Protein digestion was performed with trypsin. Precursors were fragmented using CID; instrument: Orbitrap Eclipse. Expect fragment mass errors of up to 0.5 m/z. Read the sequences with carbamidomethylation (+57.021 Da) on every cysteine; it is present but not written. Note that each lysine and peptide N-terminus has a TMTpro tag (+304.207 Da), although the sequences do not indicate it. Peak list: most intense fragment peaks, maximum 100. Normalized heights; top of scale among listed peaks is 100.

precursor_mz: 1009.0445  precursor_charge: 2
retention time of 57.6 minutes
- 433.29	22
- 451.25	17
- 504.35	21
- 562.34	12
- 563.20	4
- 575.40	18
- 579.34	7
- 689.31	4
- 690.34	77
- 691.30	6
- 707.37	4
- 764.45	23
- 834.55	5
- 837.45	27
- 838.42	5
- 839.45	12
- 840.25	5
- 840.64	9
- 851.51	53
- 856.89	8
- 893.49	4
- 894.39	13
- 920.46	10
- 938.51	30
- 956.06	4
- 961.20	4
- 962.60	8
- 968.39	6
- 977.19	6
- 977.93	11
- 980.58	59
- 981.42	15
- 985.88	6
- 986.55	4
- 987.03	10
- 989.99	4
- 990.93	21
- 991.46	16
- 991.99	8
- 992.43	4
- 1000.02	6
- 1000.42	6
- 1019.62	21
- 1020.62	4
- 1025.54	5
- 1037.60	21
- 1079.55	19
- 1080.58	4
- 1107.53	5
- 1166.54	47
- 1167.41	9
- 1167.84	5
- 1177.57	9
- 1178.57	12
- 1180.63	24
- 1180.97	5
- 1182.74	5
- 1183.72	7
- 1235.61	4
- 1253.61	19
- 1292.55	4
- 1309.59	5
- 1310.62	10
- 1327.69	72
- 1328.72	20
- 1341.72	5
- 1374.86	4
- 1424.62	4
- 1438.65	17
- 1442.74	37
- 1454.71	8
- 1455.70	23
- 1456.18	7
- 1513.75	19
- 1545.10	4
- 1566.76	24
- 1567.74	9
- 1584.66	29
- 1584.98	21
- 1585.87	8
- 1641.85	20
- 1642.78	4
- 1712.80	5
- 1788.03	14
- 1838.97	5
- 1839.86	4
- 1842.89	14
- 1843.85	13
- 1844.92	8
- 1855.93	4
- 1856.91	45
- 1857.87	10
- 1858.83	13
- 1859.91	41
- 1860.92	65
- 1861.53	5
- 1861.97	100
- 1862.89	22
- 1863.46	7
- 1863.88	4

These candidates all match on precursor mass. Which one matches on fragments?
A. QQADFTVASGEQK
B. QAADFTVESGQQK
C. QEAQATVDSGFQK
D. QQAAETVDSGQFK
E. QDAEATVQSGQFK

B; QAADFTVESGQQK. The b and y ion matches total 9 for A, 24 for B, 9 for C, 5 for D and 6 for E.

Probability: 99%
What each peak is: 433.29 b1; 451.25 y1; 504.35 b2; 562.34 y2-NH3; 563.20 y2-NH3 M+1; 575.40 b3; 579.34 y2; 690.34 b4; 691.30 b4 M+1; 707.37 y3; 764.45 y4; 834.55 y5-NH3; 837.45 b5; 838.42 b5 M+1; 851.51 y5; 920.46 b6-H2O; 938.51 b6; 962.60 y6-H2O; 980.58 y6; 981.42 y6 M+1; 1000.02 precursor-H2O 2+; 1019.62 b7-H2O; 1037.60 b7; 1079.55 y7; 1080.58 y7 M+1; 1166.54 b8; 1167.41 b8 M+1; 1180.63 y8; 1235.61 b9-H2O; 1253.61 b9; 1292.55 b10-H2O; 1310.62 b10; 1327.69 y9; 1328.72 y9 M+1; 1438.65 b11; 1442.74 y10; 1513.75 y11; 1566.76 b12; 1567.74 b12 M+1